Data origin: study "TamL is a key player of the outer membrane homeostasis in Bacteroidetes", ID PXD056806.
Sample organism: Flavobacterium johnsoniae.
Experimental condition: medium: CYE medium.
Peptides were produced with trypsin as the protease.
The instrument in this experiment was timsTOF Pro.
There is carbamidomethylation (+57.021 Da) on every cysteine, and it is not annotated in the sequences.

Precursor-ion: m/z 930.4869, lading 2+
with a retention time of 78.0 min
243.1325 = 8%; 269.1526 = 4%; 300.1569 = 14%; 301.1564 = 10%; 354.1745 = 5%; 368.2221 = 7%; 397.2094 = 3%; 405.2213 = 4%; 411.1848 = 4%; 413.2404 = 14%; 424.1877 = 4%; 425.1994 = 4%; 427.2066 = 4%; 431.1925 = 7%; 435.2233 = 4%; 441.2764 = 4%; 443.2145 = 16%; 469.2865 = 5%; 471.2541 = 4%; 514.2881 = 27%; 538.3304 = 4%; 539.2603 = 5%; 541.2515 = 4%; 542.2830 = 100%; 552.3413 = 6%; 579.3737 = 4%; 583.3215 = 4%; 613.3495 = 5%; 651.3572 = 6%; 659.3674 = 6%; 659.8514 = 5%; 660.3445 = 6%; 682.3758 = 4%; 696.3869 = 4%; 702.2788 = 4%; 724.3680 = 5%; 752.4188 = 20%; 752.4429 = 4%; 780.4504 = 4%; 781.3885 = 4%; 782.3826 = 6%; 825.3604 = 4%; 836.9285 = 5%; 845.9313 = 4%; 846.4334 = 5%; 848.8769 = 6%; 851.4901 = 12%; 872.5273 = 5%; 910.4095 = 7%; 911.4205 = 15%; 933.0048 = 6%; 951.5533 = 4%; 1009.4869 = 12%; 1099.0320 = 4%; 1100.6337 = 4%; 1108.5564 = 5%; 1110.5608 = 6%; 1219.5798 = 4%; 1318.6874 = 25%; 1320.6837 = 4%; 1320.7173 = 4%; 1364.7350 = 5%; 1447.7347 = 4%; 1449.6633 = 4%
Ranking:
1) AVELEPLVVEELGDYGK (prob. 90%)
Precursor neutral mass: 1858.959 Da
Order taken from the database: A1-E3, P6-L7, E10-K17
Peaks accounted for:
* 542.28 = b5
* 514.29 = a5
* 1318.69 = y12
* 752.42 = b7
* 300.16 = b3
* 413.24 = b4
* 851.49 = b8
* 1009.49 = y9
* 243.13 = int. EL
* 910.41 = y8
* 659.85 = y12²⁺
* 1108.56 = y10
* 724.37 = y13²⁺
* 836.93 = y15-NH3²⁺
* 1447.73 = y13